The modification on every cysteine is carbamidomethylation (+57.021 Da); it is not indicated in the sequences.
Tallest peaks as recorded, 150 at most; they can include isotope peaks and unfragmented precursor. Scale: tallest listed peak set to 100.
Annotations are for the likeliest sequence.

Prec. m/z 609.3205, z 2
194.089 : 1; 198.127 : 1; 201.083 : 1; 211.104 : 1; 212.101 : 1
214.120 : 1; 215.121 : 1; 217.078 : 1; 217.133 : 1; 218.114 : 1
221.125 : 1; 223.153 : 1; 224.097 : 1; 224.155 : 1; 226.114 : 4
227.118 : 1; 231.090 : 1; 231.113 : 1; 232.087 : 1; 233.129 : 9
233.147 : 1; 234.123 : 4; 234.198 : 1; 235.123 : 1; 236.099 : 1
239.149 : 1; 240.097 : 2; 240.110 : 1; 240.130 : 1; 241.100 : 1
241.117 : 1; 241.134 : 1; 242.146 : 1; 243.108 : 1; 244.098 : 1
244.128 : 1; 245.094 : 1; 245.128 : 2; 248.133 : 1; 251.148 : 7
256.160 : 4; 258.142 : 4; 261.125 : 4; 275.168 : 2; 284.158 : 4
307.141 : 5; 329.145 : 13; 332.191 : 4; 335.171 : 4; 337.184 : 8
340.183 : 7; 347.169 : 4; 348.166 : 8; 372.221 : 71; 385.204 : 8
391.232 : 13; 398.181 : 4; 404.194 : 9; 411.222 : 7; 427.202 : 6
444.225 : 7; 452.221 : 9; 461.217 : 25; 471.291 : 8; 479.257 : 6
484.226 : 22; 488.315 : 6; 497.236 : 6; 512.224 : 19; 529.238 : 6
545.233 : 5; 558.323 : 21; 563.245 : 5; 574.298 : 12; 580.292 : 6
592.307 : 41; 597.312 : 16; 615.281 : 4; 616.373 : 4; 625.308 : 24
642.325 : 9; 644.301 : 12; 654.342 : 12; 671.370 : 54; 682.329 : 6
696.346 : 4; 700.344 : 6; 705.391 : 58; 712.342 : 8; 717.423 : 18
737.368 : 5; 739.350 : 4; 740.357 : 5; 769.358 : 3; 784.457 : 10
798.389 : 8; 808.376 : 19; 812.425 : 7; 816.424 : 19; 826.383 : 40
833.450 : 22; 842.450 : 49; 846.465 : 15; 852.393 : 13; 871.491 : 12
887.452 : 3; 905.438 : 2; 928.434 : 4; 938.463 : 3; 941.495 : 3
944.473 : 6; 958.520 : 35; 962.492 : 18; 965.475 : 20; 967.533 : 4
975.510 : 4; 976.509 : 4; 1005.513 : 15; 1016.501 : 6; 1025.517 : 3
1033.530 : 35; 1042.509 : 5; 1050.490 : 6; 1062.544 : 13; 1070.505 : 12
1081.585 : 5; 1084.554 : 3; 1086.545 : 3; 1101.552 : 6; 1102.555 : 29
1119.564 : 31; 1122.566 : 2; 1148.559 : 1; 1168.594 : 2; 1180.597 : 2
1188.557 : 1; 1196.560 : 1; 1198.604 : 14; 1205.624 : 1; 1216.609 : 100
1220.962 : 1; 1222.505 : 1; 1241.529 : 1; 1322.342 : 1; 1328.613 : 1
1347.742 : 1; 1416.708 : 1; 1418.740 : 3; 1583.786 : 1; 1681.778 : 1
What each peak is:
275.168 → y2
372.221 → y3
471.291 → y4
558.323 → y5
705.391 → y6
833.450 → y7
962.492 → y8
1033.530 → y9
385.204 → b4
258.142 → y2-NH3
816.424 → y7-NH3
944.473 → y8-H2O
1016.501 → y9-NH3
642.325 → b6-H2O
284.158 → internal SVP
329.145 → internal AEQ
Top candidate: AIAEQFSVPQK
Match confidence: 0.90
Could also be: none found
Elemental formula: C55H88N14O17 | Calculated monoisotopic mass: 1216.6452 Da | Explained intensity: 23% | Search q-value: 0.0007 | Protein match: Prominin-2 (Prom2, Q3UUY6) | Order not fixed by the main ion series: A1-I2, Q10-K11

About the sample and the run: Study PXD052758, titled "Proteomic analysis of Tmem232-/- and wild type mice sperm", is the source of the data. The analysed material came from Mus musculus. Conditions of this sample: material: sperm from caudal epididymis; time: 8 weeks old; multiplexed genotypes: Tmem232 knockout and wild type. Enzyme: trypsin. Source instrument: timsTOF Pro. The peak lists were processed by MaxQuant, which moves fragments of known charge to their 1+ m/z.